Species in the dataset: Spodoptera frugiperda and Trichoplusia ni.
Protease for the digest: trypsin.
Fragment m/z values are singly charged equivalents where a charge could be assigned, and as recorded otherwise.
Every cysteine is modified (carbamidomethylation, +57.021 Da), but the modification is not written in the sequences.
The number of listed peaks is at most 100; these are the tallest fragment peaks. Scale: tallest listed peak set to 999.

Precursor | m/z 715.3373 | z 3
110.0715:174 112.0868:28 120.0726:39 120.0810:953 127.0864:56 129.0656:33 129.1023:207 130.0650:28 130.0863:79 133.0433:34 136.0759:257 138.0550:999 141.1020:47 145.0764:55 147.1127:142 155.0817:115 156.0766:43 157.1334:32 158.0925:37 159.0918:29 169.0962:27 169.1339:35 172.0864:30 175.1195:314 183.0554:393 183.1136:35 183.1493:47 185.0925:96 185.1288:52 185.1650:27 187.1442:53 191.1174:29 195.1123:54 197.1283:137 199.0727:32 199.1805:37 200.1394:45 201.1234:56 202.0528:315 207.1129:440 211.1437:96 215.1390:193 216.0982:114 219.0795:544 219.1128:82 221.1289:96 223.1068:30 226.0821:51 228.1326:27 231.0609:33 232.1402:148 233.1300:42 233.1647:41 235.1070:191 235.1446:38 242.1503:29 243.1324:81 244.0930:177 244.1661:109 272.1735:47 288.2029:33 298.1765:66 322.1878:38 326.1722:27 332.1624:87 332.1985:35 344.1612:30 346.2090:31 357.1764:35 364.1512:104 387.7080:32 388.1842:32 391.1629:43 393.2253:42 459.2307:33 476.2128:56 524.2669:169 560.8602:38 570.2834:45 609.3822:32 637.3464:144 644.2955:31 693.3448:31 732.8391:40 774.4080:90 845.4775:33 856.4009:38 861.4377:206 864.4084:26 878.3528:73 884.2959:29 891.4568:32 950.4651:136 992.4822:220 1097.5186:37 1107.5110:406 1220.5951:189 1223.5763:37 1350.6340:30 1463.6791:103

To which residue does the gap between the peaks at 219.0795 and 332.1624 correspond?
Subtraction gives 113.0829, which matches the residue mass of leucine or isoleucine (L/I) (113.0841).

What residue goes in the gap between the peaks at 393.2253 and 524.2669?
The two peaks differ by 131.0416; this matches methionine (M), residue mass 131.0405.

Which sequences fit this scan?
AM[Oxidation]LTTFNEIDMSHIMAFR
Probability: 99%

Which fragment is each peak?
* 110.0715 = imm(H)
* 112.0868 = imm(R-NH3)
* 120.0810 = imm(F)
* 155.0817 = b2-CH4SO
* 158.0925 = y1-NH3
* 175.1195 = y1
* 219.0795 = b2
* 322.1878 = y2
* 332.1624 = b3
* 357.1764 = int NEI
* 387.7080 = y6²⁺
* 391.1629 = int FNE
* 393.2253 = y3
* 524.2669 = y4
* 637.3464 = y5
* 774.4080 = y6
* 856.4009 = y14²⁺
* 861.4377 = y7
* 992.4822 = y8
* 1107.5110 = y9
* 1220.5951 = y10
* 1463.6791 = y12

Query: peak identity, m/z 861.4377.
mz=861.4377; ion=y7; description=the last 7 residues (SHIMAFR), charge 1+

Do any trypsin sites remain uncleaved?
No, none.

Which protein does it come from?
Dihydrolipoyllysine-residue succinyltransferase component of 2-oxoglutarate dehydrogenase complex, mitochondrial (LOC118278521, A0A9R0DHN7, Spodoptera frugiperda), residues 264 to 281; the same sequence is also encoded elsewhere (other genes: 2).